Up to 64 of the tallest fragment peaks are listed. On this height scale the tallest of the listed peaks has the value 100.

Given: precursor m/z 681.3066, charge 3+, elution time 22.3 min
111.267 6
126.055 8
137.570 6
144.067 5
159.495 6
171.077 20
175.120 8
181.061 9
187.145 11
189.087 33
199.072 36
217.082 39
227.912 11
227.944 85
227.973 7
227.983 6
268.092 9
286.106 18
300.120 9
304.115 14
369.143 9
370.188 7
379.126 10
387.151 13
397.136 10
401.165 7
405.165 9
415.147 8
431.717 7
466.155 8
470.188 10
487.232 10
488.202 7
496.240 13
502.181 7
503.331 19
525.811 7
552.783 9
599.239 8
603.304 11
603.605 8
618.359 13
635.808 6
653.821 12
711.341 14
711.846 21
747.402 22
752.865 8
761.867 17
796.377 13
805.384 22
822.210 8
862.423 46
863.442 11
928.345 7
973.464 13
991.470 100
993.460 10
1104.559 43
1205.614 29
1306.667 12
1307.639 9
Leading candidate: ESSESTN[Deamidated]TTIEDEDTKVR
Confidence in the match: strong
PTMs: deamidation on N7 | Theoretical neutral mass: 2040.8971 Da | Explained intensity: 64% | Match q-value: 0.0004 | Precursor neutral mass: 2040.898 Da | Residues whose order the peaks leave open: E1-S2, T15-V17
Annotation:
- y(1), 175.120
- a(2), 189.087
- b(2)-18, 199.072
- b(2), 217.082
- b(3)-18, 286.106
- b(3), 304.115
- int. SEST, 405.165
- b(4)-18, 415.147
- y(7)^2+, 431.717
- y(8)-18^2+, 487.232
- y(8)^2+, 496.240
- b(5)-18, 502.181
- y(4), 503.331
- y(9)^2+, 552.783
- y(10)^2+, 603.304
- y(5), 618.359
- y(11)^2+, 653.821
- y(12)^2+, 711.341
- y(12)^2+ M+1, 711.846
- y(6), 747.402
- y(13)-18^2+, 752.865
- y(13)^2+, 761.867
- y(14)-18^2+, 796.377
- y(14)^2+, 805.384
- y(7), 862.423
- y(8)-18, 973.464
- y(8), 991.470
- y(9), 1104.559
- y(10), 1205.614
- y(11), 1306.667

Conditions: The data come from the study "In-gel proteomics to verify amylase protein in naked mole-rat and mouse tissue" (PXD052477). Organisms in this study: Mus musculus and Heterocephalus glaber. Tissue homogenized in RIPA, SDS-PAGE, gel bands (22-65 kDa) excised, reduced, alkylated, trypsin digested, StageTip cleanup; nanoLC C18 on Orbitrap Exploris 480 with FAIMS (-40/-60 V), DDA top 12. The sample: extract: in-gel tryptic digest. Proteolysis: trypsin. Spectra were acquired by HCD fragmentation; the instrument was Orbitrap Exploris 480.